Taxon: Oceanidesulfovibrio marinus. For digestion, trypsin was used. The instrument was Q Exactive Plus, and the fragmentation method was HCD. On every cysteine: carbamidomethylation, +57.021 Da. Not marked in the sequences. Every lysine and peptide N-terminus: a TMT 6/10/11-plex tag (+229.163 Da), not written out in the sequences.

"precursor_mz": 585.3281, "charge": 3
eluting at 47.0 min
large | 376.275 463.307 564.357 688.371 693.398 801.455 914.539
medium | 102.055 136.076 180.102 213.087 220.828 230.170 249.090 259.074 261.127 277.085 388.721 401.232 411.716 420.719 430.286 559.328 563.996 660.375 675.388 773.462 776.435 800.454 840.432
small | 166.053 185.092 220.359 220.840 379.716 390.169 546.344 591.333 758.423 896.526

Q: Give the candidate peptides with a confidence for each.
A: SLEEIIM[Oxidation]ETSK
How sure: 0.99
Could also be: n/a

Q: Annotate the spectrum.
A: 102.055 [imm(E)], 230.170 [tag ion], 249.090 [internal M[Oxidation]E-CO], 259.074 [internal M[Oxidation]E-H2O], 261.127 [internal IM[Oxidation]], 277.085 [internal M[Oxidation]E], 376.275 [y1], 388.721 [y5-CH4SO++], 390.169 [internal IM[Oxidation]E], 411.716 [y5-H2O++], 420.719 [y5++], 430.286 [b2], 463.307 [y2], 546.344 [y3-H2O], 559.328 [b3], 563.996 [parent-CH4SO+++], 564.357 [y3], 660.375 [a4], 675.388 [y4-H2O], 688.371 [b4], 693.398 [y4], 773.462 [a5], 776.435 [y5-CH4SO], 801.455 [b5], 840.432 [y5], 896.526 [b6-H2O], 914.539 [b6]

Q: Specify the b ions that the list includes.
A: b2, b3, b4, b5 and b6.

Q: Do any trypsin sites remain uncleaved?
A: None present.

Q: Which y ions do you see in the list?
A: y1, y2, y3, y4 and y5.